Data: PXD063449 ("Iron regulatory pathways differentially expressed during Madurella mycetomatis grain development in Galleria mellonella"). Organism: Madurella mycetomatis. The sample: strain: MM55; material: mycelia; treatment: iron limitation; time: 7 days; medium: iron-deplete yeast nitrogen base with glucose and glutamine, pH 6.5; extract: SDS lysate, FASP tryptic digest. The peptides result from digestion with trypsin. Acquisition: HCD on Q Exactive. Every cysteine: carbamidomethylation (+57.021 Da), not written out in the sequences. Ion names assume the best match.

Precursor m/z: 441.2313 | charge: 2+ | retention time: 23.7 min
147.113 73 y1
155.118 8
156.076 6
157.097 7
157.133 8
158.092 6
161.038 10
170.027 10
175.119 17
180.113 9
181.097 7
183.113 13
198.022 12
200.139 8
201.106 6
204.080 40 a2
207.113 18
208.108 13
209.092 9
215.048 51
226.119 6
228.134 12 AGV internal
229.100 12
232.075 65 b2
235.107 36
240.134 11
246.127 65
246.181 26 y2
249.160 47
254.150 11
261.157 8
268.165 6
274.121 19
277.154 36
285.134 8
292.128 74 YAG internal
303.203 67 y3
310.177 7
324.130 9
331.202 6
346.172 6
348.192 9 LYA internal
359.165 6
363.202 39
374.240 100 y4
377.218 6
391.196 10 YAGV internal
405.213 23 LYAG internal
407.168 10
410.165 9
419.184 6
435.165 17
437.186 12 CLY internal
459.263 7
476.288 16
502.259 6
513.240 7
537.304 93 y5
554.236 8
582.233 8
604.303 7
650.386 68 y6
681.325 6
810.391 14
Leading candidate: ACLYAGVK
Conf.: fair
Not ruled out: ACIYAGVK - speculative